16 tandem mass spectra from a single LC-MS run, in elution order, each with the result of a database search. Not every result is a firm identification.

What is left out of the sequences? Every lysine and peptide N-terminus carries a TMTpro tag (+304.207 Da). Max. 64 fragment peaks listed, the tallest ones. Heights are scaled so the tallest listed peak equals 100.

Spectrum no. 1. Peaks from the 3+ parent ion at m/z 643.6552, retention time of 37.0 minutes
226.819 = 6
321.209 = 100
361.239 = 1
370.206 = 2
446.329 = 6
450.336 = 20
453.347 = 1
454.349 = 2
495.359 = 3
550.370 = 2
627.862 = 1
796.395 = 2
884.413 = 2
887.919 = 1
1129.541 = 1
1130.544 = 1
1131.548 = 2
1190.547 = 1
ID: RYDQQQTQWESR
Confidence: 0.60
Other contenders: another sequence or form (prob. 0.40)
Peak assignments: 370.206 -> b3++; 1190.547 -> y9

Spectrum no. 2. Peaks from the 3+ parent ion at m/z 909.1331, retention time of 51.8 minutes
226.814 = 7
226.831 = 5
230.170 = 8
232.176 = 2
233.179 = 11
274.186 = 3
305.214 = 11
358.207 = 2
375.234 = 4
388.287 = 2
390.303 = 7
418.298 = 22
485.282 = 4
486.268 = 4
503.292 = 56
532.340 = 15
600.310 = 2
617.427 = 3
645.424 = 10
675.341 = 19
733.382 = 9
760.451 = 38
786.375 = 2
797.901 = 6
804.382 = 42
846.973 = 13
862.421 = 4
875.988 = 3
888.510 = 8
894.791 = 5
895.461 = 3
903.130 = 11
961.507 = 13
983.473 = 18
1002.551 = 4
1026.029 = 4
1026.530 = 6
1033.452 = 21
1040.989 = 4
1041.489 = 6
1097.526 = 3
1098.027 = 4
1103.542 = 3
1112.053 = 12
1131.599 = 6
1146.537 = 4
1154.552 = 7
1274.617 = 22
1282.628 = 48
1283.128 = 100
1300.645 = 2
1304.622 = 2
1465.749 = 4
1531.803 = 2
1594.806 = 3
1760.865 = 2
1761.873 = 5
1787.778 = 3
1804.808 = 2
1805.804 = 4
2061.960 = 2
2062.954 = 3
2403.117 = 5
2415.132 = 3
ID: LNLDQNEEKGGDEGDQTVR
Confidence: 0.99
Peak assignments: 274.186 -> y2; 305.214 -> cleaved tag; 358.207 -> y3-NH3; 375.234 -> y3; 390.303 -> a1; 418.298 -> b1; 485.282 -> y4-H2O; 486.268 -> y4-NH3; 503.292 -> y4; 532.340 -> b2; 600.310 -> y5-H2O; 617.427 -> a3; 645.424 -> b3; 675.341 -> y6; 733.382 -> y11++; 760.451 -> b4; 786.375 -> y7-H2O; 797.901 -> y12++; 804.382 -> y7; 846.973 -> b9++; 862.421 -> y13++; 888.510 -> b5; 903.130 -> precursor-H2O+++; 961.507 -> b12++; 983.473 -> y15++; 1002.551 -> b6; 1026.029 -> b13++; 1026.530 -> b13++ isotope; 1033.452 -> y10; 1040.989 -> y16++; 1041.489 -> y16++ isotope; 1097.526 -> y17++; 1098.027 -> y17++ isotope; 1103.542 -> b15-NH3++; 1112.053 -> b15++; 1131.599 -> b7; 1154.552 -> y18++; 1465.749 -> y11; 1594.806 -> y12; 2062.954 -> y16-H2O

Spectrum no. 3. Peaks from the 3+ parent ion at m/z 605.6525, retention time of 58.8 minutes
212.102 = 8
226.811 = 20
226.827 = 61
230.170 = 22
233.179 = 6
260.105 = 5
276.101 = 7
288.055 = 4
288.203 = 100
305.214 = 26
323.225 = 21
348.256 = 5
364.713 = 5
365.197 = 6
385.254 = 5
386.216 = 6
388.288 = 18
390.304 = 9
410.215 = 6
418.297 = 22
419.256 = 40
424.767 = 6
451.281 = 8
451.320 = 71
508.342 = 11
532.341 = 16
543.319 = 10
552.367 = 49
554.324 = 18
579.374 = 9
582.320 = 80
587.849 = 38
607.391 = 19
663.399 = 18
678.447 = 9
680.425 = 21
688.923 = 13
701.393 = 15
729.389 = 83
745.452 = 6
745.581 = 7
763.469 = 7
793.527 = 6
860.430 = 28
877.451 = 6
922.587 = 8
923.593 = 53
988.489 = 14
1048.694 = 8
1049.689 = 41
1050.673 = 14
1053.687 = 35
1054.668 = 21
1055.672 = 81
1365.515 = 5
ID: NYFMQM[Oxidation]QTK
Confidence: 0.99
Peak assignments: 305.214 -> cleaved tag; 419.256 -> b1; 451.320 -> y1; 552.367 -> y2; 554.324 -> a2; 582.320 -> b2; 663.399 -> y3-NH3; 680.425 -> y3; 701.393 -> a3; 729.389 -> b3; 860.430 -> b4; 988.489 -> b5

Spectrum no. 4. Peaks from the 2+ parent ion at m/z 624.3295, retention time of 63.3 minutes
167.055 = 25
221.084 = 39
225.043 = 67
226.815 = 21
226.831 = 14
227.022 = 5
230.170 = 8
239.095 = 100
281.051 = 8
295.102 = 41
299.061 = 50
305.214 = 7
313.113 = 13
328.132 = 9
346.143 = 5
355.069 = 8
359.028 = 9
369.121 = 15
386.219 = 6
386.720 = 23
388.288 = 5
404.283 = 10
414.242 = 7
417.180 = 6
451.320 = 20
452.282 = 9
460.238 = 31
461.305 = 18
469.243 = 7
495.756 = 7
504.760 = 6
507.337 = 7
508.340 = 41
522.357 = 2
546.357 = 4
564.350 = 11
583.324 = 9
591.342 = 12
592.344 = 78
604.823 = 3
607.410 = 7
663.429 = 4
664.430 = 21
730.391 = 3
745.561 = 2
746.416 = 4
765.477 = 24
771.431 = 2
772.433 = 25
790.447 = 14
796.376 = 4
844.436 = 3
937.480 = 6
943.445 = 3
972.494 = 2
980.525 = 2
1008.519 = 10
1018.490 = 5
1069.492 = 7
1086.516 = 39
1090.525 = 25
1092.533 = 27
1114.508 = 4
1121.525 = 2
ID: FMFNQTR
Confidence: 0.90
Peak assignments: 305.214 -> cleaved tag; 386.219 -> y3-H2O; 452.282 -> b1; 583.324 -> b2; 730.391 -> b3; 796.376 -> y6; 844.436 -> b4; 972.494 -> b5
Further peaks fit a co-eluting peptide: VGMPTM[Oxidation]AVTGVGK, charge 3, m/z 624.69; its peaks: 451.320 -> y1; 461.305 -> b2; 508.340 -> y2; 592.344 -> b3; 607.410 -> y3; 664.430 -> y4; 765.477 -> y5; 790.447 -> b5; 937.480 -> b6; 1008.519 -> b7

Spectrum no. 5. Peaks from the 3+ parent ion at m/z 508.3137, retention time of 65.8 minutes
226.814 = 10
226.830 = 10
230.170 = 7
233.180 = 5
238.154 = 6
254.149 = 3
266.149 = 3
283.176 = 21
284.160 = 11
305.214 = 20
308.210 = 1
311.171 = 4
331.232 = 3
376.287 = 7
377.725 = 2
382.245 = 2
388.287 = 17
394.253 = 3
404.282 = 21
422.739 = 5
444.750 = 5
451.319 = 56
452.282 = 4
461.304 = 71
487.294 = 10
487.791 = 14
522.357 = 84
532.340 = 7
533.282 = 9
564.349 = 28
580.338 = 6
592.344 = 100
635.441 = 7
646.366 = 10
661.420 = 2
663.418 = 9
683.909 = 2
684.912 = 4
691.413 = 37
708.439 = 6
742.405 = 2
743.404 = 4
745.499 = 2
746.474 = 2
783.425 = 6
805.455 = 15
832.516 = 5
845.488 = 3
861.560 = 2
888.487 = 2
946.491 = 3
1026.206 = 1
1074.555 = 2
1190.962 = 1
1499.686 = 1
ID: VVMGNGPLK
Confidence: 0.95
Peak assignments: 305.214 -> cleaved tag; 331.232 -> y3++; 376.287 -> a1; 404.282 -> b1; 451.319 -> y1; 663.418 -> a4; 691.413 -> b4; 805.455 -> b5; 832.516 -> y5
Further peaks fit a co-eluting peptide: FQYHLFNPR, charge 3, m/z 509.28; its peaks: 533.282 -> y4; 580.338 -> b2; 646.366 -> y5; 743.404 -> b3; 783.425 -> y6; 946.491 -> y7

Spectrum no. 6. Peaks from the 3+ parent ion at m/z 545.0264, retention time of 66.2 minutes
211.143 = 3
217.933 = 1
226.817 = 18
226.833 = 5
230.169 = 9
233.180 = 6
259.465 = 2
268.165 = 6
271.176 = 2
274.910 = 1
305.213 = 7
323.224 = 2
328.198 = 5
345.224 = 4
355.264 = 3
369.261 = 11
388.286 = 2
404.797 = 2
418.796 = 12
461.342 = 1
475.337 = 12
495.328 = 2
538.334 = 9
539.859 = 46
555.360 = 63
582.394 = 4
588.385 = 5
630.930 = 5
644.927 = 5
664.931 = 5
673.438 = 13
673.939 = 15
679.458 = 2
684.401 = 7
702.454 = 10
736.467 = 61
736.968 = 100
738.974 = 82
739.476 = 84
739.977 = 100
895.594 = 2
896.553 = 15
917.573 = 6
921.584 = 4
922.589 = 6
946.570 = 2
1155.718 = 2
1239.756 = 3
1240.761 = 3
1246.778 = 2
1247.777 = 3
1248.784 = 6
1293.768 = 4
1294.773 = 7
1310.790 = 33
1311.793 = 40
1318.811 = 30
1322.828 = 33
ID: KVLEPLGIR
Confidence: 0.60
Other contenders: KVLEPLGLR (prob. 0.35)
Peak assignments (top candidate): 268.165 -> int PLG; 271.176 -> y2-NH3; 305.213 -> cleaved tag; 328.198 -> y3-NH3; 345.224 -> y3; 369.261 -> b1++; 418.796 -> b2++; 475.337 -> b3++; 538.334 -> y5-NH3; 539.859 -> b4++; 555.360 -> y5; 588.385 -> b5++; 644.927 -> b6++; 673.438 -> b7++; 673.939 -> b7++ isotope; 684.401 -> y6; 896.553 -> y8

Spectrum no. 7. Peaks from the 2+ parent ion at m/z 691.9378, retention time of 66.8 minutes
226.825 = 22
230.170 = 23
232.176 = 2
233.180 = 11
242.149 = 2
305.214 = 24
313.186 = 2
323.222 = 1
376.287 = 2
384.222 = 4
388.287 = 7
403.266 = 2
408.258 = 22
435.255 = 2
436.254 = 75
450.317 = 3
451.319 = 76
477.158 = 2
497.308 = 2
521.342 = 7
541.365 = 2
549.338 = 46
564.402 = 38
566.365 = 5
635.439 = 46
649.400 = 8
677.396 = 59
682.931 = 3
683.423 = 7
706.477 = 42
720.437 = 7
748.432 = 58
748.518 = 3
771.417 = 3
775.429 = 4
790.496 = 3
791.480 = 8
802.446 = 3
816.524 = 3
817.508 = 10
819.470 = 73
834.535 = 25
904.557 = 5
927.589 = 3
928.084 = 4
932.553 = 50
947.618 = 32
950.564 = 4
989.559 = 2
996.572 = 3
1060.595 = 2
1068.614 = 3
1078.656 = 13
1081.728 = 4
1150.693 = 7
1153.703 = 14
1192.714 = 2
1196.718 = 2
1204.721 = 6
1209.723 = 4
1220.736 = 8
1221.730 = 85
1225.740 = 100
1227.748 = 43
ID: MLQAAIK
Confidence: 0.99
Peak assignments: 242.149 -> int LQ; 305.214 -> cleaved tag; 313.186 -> int LQA; 384.222 -> int LQAA; 408.258 -> a1; 436.254 -> b1; 451.319 -> y1; 521.342 -> a2; 549.338 -> b2; 564.402 -> y2; 635.439 -> y3; 649.400 -> a3; 677.396 -> b3; 682.931 -> precursor-H2O++; 683.423 -> precursor-NH3++; 706.477 -> y4; 720.437 -> a4; 748.432 -> b4; 791.480 -> a5; 802.446 -> b5-NH3; 817.508 -> y5-NH3; 819.470 -> b5; 834.535 -> y5; 904.557 -> a6; 932.553 -> b6; 947.618 -> y6

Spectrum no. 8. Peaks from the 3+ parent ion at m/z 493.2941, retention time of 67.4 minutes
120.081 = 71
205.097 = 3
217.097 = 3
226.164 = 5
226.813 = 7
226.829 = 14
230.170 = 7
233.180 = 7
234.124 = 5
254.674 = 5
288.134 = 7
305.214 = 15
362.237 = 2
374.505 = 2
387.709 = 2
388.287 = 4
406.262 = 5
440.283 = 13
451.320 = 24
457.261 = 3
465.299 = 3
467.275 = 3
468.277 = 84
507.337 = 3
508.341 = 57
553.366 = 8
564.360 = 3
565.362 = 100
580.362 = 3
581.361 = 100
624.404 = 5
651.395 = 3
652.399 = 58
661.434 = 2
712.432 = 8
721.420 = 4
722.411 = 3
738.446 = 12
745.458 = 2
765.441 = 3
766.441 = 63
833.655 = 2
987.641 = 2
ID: YLANFGGK
Confidence: 0.99
Peak assignments: 120.081 -> imm. F; 205.097 -> int FG; 226.164 -> y1++; 254.674 -> y2++; 305.214 -> cleaved tag; 440.283 -> a1; 451.320 -> y1; 468.277 -> b1; 508.341 -> y2; 553.366 -> a2; 565.362 -> y3; 581.361 -> b2; 624.404 -> a3; 652.399 -> b3; 712.432 -> y4; 738.446 -> a4; 766.441 -> b4

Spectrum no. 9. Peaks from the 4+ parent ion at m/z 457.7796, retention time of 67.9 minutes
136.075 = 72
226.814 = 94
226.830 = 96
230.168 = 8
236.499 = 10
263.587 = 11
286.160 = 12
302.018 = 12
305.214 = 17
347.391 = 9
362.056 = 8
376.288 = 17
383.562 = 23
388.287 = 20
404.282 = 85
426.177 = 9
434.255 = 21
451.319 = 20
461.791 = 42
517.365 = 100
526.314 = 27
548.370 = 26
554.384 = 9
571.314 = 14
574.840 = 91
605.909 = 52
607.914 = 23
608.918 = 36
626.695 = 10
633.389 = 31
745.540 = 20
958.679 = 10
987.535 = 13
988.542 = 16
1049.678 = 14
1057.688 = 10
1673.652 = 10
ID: VIYPEAFRPK
Confidence: 0.99
Peak assignments: 136.075 -> imm. Y; 305.214 -> cleaved tag; 376.288 -> a1; 383.562 -> y7+++; 404.282 -> b1; 451.319 -> y1; 461.791 -> y5++; 517.365 -> b2; 526.314 -> y6++; 548.370 -> y2; 574.840 -> y7++

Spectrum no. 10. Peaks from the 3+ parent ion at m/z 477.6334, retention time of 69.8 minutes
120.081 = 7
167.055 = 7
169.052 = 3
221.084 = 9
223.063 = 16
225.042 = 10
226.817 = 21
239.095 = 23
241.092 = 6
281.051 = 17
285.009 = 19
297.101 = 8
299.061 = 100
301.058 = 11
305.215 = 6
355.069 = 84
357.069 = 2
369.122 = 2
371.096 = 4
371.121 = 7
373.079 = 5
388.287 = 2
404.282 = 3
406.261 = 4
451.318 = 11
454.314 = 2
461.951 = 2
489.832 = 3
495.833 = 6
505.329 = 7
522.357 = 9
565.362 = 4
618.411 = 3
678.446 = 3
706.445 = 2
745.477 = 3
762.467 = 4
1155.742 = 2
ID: TVLSGFAK
Confidence: 0.90
Peak assignments: 120.081 -> imm. F; 305.215 -> cleaved tag; 406.261 -> b1; 451.318 -> y1; 505.329 -> b2; 522.357 -> y2; 618.411 -> b3; 762.467 -> b5

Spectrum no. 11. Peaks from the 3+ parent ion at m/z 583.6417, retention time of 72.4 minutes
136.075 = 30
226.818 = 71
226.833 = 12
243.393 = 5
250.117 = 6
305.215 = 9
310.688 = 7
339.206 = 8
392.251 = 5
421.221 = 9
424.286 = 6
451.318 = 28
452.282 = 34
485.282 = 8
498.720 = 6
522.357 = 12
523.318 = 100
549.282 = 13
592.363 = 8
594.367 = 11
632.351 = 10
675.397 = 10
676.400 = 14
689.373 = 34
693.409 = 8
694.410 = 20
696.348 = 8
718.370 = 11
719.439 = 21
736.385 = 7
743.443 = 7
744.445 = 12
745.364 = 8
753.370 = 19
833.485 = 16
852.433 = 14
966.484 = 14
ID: FAPVNYGFQM[Oxidation]VR
Confidence: 0.99
Peak assignments: 136.075 -> imm. Y; 305.215 -> cleaved tag; 421.221 -> y3; 424.286 -> a1; 452.282 -> b1; 485.282 -> y4-CH4SO; 523.318 -> b2; 549.282 -> y4; 632.351 -> y5-CH4SO; 689.373 -> y6-CH4SO; 696.348 -> y5; 719.439 -> b4; 753.370 -> y6; 833.485 -> b5; 852.433 -> y7-CH4SO; 966.484 -> y8-CH4SO

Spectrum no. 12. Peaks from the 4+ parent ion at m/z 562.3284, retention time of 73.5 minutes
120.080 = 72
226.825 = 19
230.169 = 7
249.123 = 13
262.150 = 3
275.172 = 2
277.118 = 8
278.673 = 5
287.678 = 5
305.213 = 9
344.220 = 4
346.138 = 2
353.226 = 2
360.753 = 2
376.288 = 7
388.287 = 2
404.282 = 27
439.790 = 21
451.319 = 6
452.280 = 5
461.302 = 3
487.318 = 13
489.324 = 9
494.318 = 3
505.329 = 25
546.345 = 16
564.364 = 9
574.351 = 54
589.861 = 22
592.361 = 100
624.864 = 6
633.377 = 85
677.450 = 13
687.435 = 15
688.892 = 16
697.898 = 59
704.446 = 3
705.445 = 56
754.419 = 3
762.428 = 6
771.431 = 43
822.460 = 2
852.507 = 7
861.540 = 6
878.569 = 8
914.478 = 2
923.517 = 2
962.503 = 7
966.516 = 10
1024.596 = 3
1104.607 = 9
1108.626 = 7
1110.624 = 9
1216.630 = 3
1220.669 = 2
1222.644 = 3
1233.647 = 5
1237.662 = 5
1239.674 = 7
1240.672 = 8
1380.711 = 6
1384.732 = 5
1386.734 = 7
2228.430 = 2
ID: VTSIFESSNVGTLKR
Confidence: 0.99
Peak assignments: 120.080 -> imm. F; 249.123 -> int FE-CO; 277.118 -> int FE; 305.213 -> cleaved tag; 360.753 -> y3++; 376.288 -> a1; 404.282 -> b1; 439.790 -> y5++; 487.318 -> b2-H2O; 489.324 -> y6++; 505.329 -> b2; 546.345 -> y7++; 564.364 -> a3; 574.351 -> b3-H2O; 589.861 -> y8++; 592.361 -> b3; 624.864 -> y9-NH3++; 633.377 -> y9++; 677.450 -> a4; 687.435 -> b4-H2O; 688.892 -> y10-H2O++; 697.898 -> y10++; 705.445 -> b4; 762.428 -> y11-H2O++; 771.431 -> y11++; 852.507 -> b5; 861.540 -> y5-NH3; 878.569 -> y5

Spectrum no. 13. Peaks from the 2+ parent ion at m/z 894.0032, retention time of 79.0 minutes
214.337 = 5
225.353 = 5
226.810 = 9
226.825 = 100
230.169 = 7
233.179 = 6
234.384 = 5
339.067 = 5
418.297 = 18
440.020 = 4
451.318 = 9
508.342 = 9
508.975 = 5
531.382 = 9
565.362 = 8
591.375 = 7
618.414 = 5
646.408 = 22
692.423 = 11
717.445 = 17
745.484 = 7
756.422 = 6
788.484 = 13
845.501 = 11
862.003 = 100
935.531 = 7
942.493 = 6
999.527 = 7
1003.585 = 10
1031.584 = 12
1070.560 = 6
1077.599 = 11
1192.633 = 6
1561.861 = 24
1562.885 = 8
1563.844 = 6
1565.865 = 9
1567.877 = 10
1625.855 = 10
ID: LLDAAGWTM[Oxidation]GK
Confidence: 0.99
Peak assignments: 418.297 -> b1; 451.318 -> y1; 508.342 -> y2; 531.382 -> b2; 591.375 -> y3-CH4SO; 618.414 -> a3; 646.408 -> b3; 692.423 -> y4-CH4SO; 717.445 -> b4; 756.422 -> y4; 788.484 -> b5; 845.501 -> b6; 862.003 -> precursor-CH4SO++; 935.531 -> y6-CH4SO; 942.493 -> y5; 999.527 -> y6; 1003.585 -> a7; 1031.584 -> b7; 1070.560 -> y7; 1077.599 -> y8-CH4SO; 1192.633 -> y9-CH4SO

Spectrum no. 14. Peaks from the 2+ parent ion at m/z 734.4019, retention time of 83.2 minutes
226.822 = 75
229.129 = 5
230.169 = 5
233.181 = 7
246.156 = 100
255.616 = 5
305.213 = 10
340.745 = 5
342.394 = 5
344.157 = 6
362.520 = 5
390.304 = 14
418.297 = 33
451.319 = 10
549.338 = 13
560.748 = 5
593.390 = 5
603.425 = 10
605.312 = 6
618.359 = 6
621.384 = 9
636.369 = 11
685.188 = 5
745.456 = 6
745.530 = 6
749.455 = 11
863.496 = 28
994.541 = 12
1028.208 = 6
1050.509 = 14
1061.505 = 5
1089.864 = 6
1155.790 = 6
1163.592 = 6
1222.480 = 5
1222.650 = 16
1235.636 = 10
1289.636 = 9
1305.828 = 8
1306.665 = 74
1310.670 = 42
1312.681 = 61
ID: LMSLNMLDAR
Confidence: 0.99
Peak assignments: 229.129 -> y2-NH3; 246.156 -> y2; 305.213 -> cleaved tag; 344.157 -> y3-NH3; 390.304 -> a1; 418.297 -> b1; 549.338 -> b2; 605.312 -> y5; 618.359 -> b3-H2O; 636.369 -> b3; 749.455 -> b4; 863.496 -> b5; 994.541 -> b6; 1050.509 -> y9; 1222.650 -> b8

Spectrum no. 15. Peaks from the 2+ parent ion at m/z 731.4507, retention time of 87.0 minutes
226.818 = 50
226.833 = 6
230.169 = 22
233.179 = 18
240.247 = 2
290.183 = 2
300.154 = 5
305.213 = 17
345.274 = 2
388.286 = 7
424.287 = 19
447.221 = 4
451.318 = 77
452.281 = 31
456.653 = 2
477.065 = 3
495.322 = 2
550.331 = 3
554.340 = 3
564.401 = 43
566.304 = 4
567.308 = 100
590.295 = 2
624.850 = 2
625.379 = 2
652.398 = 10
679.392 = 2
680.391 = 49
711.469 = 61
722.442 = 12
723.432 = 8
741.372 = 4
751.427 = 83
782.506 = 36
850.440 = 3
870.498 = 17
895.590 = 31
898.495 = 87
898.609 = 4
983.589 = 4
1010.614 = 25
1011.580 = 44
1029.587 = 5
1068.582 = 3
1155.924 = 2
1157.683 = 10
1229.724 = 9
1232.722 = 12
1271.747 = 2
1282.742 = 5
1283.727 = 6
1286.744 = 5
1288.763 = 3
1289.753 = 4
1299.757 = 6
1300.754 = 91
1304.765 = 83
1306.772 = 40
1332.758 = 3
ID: FDLAFIK
Confidence: 0.99
Peak assignments: 300.154 -> int DLA; 305.213 -> cleaved tag; 424.287 -> a1; 447.221 -> int DLAF; 451.318 -> y1; 452.281 -> b1; 564.401 -> y2; 567.308 -> b2; 652.398 -> a3; 680.391 -> b3; 711.469 -> y3; 722.442 -> precursor-H2O++; 723.432 -> a4; 751.427 -> b4; 782.506 -> y4; 870.498 -> a5; 895.590 -> y5; 898.495 -> b5; 983.589 -> a6; 1010.614 -> y6; 1011.580 -> b6

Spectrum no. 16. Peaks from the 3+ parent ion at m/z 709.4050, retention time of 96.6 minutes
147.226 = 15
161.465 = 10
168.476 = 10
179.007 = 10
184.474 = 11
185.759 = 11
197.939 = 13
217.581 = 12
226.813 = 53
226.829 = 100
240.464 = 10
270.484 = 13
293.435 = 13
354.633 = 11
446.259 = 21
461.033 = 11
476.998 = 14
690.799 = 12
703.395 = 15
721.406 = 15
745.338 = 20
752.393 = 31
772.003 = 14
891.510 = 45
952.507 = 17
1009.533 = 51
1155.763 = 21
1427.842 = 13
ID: SELSLGLLGTVTSEFLR
Confidence: 0.90
Peak assignments: 721.406 -> b4; 752.393 -> y6; 891.510 -> b6; 952.507 -> y8; 1009.533 -> y9

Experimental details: The sample material stems from Bdellovibrio bacteriovorus HD100. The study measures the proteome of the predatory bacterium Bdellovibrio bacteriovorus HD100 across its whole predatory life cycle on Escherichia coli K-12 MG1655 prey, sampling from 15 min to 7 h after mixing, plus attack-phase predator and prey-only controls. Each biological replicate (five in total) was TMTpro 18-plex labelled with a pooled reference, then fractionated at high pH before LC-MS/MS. The protein sample was treated with trypsin for digestion. The instrument was Orbitrap Fusion Lumos.